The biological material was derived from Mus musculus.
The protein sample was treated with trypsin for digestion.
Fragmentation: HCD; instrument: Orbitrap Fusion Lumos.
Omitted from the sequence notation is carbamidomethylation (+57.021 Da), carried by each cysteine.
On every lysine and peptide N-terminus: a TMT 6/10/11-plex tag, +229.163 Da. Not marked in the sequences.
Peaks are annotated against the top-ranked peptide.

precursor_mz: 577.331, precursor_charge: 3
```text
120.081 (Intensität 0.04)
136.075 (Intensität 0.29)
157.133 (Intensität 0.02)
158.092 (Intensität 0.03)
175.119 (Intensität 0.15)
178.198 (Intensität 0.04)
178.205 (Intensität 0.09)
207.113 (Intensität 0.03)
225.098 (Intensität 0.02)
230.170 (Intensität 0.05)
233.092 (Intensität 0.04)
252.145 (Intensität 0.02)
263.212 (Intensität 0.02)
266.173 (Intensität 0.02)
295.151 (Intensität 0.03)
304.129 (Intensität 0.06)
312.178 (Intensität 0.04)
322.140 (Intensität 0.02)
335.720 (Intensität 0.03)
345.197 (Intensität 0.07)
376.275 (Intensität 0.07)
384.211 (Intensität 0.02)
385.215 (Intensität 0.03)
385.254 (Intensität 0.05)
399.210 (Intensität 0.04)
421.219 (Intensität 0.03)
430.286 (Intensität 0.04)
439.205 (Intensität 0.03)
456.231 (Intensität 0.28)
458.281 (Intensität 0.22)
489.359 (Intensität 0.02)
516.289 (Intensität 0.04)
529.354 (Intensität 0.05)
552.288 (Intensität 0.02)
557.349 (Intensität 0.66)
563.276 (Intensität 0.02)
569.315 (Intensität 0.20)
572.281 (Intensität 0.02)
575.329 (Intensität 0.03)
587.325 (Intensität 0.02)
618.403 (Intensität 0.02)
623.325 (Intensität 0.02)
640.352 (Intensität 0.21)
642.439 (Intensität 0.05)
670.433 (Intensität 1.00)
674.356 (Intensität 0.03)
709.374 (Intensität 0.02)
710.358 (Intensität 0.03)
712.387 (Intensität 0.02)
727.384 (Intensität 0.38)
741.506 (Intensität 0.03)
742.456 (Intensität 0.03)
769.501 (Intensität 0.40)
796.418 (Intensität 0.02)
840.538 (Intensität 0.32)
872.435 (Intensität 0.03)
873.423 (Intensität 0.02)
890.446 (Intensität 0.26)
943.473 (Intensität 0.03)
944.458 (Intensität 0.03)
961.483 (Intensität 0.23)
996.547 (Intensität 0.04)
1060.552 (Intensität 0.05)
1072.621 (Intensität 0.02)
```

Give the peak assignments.
ion	m/z
imm Y	136.075
y1-NH3	158.092
y1	175.119
int(SH)	225.098
whole tag	230.170
y2-NH3	295.151
int(AYS-H2O)	304.129
y2	312.178
int(AYS)	322.140
b1	345.197
y3	399.210
a2	430.286
y4-NH3	439.205
y4	456.231
b2	458.281
a3	529.354
y5-NH3	552.288
b3	557.349
y5	569.315
y11++	587.325
y6-NH3	623.325
y6	640.352
a4	642.439
b4	670.433
y7-H2O	709.374
y7-NH3	710.358
y7	727.384
a5	741.506
b5	769.501
b6	840.538
y8-H2O	872.435
y8-NH3	873.423
y8	890.446
y9-H2O	943.473
y9-NH3	944.458
y9	961.483
y10	1060.552
b8-H2O	1072.621

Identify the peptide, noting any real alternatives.
DIVLVAYSALGSHR, probability 0.99

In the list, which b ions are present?
b1, b2, b3, b4, b5 and b6.

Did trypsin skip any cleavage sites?
None were missed.